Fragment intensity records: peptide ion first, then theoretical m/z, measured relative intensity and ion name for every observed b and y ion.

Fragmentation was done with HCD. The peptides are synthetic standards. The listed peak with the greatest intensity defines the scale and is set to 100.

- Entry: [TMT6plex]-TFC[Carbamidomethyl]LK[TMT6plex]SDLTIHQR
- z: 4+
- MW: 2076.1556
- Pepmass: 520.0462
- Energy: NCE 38
# Product m/z	Int.	Annotation
175.119	23	y1
220.622	23	y3++
277.164	3	y4++
303.178	20	y2
327.688	5	y5++
331.218	9	b1
384.230	3	y6++
440.236	61	y3
478.286	17	b2
553.320	34	y4
554.833	31	b5++
598.349	9	b6++
638.317	23	b3
654.368	28	y5
655.863	100	b7++
663.888	7	y9++
712.405	19	b8++
720.430	2	y10++
751.401	4	b4
762.928	16	b9++
767.452	6	y6
819.470	3	b10++
882.479	3	y7
969.511	6	y8
$$$$

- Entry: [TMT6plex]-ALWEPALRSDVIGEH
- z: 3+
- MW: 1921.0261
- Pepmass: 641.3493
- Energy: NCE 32
# Product m/z	Int.	Annotation
156.077	100	y1
285.119	5	y2
301.207	7	b1
342.141	18	y3
414.291	8	b2
455.225	4	y4
554.293	4	y5
583.848	3	b8++
597.317	22	y11++
600.371	7	b3
627.364	1	b9++
684.877	23	b10++
729.413	19	b4
734.411	14	b11++
756.352	1	y7
790.954	10	b12++
811.420	1	y14++
819.464	13	b13++
883.986	46	b14++
897.503	1	b6
1010.587	1	b7
1193.627	1	y11
$$$$

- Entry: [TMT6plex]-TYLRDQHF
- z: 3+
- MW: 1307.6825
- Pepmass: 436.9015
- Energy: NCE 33
# Product m/z	Int.	Annotation
166.086	24	y1
303.145	7	y2
331.218	8	b1
382.237	7	b4++
439.750	100	b5++
494.281	17	b2
503.780	85	b6++
546.231	2	y4
572.309	35	b7++
607.365	6	b3
878.493	2	b5
1006.552	3	b6
$$$$

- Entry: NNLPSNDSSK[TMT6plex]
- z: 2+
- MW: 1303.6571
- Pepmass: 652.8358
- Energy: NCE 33
# Product m/z	Int.	Annotation
229.093	60	b2
342.177	27	b3
376.276	4	y1
463.308	7	y2
482.251	33	y7++
538.793	8	y8++
550.340	26	y3
665.367	6	y4
779.410	6	y5
866.442	13	y6
963.494	100	y7
$$$$

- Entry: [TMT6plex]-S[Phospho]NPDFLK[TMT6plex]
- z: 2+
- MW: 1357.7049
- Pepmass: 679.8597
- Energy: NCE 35
# Product m/z	Int.	Annotation
376.276	97	y1
397.169	46	b1
424.758	7	y5++
489.360	36	y2
511.211	20	b2
636.428	100	y3
723.291	15	b4
751.455	10	y4
848.508	67	y5
870.360	4	b5
962.551	21	y6
983.444	4	b6
$$$$

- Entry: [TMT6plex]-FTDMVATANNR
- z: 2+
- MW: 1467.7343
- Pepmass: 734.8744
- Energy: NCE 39
# Product m/z	Int.	Annotation
175.119	39	y1
289.162	9	y2
377.239	39	b1
403.205	7	y3
474.242	12	y4
478.286	12	b2
575.290	12	y5
593.313	100	b3
646.327	18	y6
724.354	65	b4
745.395	13	y7
823.422	41	b5
876.436	69	y8
894.459	28	b6
991.463	14	y9
995.507	10	b7
1066.544	3	b8
1092.510	25	y10
1180.587	3	b9
$$$$

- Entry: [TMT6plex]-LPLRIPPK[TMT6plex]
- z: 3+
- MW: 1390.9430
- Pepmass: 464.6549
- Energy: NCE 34
# Product m/z	Int.	Annotation
237.168	3	y2++
285.694	42	y3++
343.254	36	b1
355.250	100	b4++
376.276	28	y1
411.792	19	b5++
420.287	2	y5++
440.307	2	b2
460.318	5	b6++
473.328	41	y2
508.845	2	b7++
525.355	45	y7++
553.391	9	b3
570.381	50	y3
683.465	11	y4
709.492	1	b4
$$$$

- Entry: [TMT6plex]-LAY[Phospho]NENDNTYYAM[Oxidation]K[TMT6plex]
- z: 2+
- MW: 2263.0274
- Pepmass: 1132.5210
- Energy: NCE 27
# Product m/z	Int.	Annotation
343.254	74	b1
376.276	70	y1
414.291	39	b2
523.311	23	y2
594.348	45	y3
657.321	35	b3
757.412	36	y4
771.364	16	b4
900.407	34	b5
920.475	17	y5
1014.450	11	b6
1021.523	11	y6
1129.476	100	b7
1135.566	74	y7
1243.519	11	b8
1250.592	13	y8
1364.635	11	y9
1507.630	12	b10
1607.721	9	y11
1670.694	18	b11
1741.731	10	b12
1850.751	7	y12
1921.788	7	y13
$$$$

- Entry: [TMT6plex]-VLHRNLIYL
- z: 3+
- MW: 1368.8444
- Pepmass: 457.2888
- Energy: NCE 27
# Product m/z	Int.	Annotation
132.102	11	y1
295.165	17	y2
425.266	3	b5++
481.809	35	b6++
538.351	100	b7++
619.882	42	b8++
$$$$

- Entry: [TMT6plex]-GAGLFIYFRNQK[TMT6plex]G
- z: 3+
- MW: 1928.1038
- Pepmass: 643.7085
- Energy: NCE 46
# Product m/z	Int.	Annotation
120.081	100	F immonium
287.192	17	b1
358.229	15	b2
415.250	43	b3
416.254	8	y5++
433.297	18	y2
528.334	80	b4
561.356	8	y3
627.861	3	y8++
675.403	84	b5
701.396	3	y9++
788.487	24	b6
831.500	2	y5
951.550	5	b7
1098.619	3	b8
1141.632	2	y7
$$$$